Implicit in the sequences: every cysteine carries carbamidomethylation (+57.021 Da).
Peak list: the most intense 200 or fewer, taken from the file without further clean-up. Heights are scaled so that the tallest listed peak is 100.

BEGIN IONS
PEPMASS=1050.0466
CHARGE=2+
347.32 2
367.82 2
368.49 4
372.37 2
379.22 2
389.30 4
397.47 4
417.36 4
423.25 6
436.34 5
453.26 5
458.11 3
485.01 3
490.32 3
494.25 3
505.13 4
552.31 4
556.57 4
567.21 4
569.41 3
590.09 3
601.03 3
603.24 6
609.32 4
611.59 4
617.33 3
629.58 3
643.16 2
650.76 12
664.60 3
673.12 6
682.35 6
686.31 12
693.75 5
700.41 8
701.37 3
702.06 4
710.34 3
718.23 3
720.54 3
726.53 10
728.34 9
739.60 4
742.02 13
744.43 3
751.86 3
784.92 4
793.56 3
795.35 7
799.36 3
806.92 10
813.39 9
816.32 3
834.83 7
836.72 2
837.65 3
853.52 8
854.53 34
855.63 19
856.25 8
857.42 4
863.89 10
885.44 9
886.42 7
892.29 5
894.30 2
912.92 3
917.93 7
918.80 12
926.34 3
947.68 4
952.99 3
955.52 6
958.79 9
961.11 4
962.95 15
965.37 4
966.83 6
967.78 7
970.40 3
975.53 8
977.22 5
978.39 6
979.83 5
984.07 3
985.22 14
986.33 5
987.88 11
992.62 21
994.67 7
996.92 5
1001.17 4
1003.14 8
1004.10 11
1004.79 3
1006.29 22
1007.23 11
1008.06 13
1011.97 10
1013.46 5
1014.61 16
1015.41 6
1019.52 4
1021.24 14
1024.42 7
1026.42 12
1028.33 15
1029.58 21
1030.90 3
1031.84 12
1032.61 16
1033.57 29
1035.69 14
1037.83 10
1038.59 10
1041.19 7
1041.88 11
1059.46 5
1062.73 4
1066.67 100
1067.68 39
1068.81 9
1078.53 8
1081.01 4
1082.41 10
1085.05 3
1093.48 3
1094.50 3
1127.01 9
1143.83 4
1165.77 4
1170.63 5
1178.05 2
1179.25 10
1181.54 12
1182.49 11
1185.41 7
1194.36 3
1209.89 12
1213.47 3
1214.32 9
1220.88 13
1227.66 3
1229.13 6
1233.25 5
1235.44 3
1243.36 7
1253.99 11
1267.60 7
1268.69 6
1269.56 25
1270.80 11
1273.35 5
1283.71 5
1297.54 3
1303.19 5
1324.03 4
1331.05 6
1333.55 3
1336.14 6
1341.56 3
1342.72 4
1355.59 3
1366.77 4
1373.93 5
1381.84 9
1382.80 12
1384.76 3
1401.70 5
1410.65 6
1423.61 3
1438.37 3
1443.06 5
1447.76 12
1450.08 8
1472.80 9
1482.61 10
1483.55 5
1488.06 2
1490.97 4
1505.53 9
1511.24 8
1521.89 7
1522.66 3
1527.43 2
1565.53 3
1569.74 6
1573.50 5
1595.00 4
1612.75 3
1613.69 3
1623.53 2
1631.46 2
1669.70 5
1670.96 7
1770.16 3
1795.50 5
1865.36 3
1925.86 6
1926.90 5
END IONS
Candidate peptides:
#1 DTITGETLSDPDKPVILER | 0.99
Modified residues: none; Mass error: -0.3 ppm; Intensity explained: 26%; Cleavages seen: 11 of 18; Order not shown by the fragments: T2-I3, T4-E6, L8-S9, P11-D12, L17-R19
Peak annotations:
417.36	y3
617.33	b6
629.58	y5
700.41	b7-H2O
701.37	b7-H2O isotope
718.23	b7
726.53	y6
742.02	y13^2+
813.39	b8-H2O
854.53	y7
855.63	y7 isotope
885.44	y16^2+
992.62	y18^2+
1033.57	b10
1041.88	precursor-NH3^2+
1066.67	y9
1067.68	y9 isotope
1181.54	y10
1182.49	y10 isotope
1227.66	b12-H2O
1355.59	b13-H2O
1381.84	y12
1482.61	y13
1483.55	y13 isotope
1569.74	b15

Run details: Organism: Ceratopteris richardii. Recorded for this sample: run type: fraction series; material: frond extract; extract: native extract, size exclusion chromatography. Protease: trypsin. Mass spectrometer used: Orbitrap Fusion. MS2 resolution: low (0.5 m/z tolerance).